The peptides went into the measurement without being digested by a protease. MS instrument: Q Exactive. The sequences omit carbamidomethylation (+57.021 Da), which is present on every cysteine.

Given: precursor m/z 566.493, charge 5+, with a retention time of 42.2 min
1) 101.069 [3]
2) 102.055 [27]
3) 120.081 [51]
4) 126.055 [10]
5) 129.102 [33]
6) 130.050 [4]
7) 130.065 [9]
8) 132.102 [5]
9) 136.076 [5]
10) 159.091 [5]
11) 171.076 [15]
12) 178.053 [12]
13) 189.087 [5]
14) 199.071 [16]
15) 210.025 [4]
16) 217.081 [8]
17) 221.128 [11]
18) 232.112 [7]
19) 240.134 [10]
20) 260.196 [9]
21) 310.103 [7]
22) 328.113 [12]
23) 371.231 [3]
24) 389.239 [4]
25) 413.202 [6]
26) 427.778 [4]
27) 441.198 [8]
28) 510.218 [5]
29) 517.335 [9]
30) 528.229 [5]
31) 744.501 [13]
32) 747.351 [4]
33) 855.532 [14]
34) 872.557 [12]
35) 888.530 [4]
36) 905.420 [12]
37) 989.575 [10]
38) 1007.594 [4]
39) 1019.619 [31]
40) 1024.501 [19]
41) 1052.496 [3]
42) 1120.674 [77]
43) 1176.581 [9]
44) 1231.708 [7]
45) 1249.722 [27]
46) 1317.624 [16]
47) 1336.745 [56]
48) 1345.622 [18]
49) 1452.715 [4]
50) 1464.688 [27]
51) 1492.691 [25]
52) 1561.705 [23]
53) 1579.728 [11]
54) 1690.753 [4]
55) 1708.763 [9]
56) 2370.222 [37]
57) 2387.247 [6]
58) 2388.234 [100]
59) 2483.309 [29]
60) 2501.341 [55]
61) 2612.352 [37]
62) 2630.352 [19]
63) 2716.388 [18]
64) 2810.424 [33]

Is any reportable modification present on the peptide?
Yes. Modification(s): cyclisation to pyroglutamate on the N-terminus and oxidation on M8.

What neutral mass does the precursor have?
Evaluating 5 × (m/z − 1.00728) gives 2827.429 Da.

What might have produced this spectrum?
(-17.03)-QSELSAKM(+15.99)REWFSETFQKVKEKL
ID confidence: 0.98

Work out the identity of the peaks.
102.055 [imm E] | 120.081 [imm F] | 132.102 [y1] | 159.091 [imm W] | 171.076 [a2] | 189.087 [int(SE-CO)] | 199.071 [b2] | 217.081 [int(SE)] | 260.196 [y2] | 310.103 [b3-H2O] | 328.113 [b3] | 371.231 [y3-H2O] | 389.239 [y3] | 413.202 [a4] | 427.778 [y7-H2O^2+] | 441.198 [b4] | 510.218 [b5-H2O] | 517.335 [y4] | 528.229 [b5] | 744.501 [y6] | 855.532 [y7-NH3] | 872.557 [y7] | 1019.619 [y8] | 1120.674 [y9] | 1231.708 [y10-H2O] | 1249.722 [y10] | 1317.624 [a11] | 1336.745 [y11] | 1345.622 [b11] | 1464.688 [a12] | 1492.691 [b12] | 1561.705 [b13-H2O] | 1579.728 [b13] | 1690.753 [b14-H2O] | 1708.763 [b14] | 2370.222 [y19-H2O] | 2388.234 [y19] | 2483.309 [y20-H2O] | 2501.341 [y20] | 2612.352 [y21-H2O] | 2630.352 [y21]

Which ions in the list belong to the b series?
b2, b3, b4, b5, b11, b12, b13 and b14.

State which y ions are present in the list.
y1, y2, y3, y4, y6, y7, y8, y9, y10, y11, y19, y20 and y21.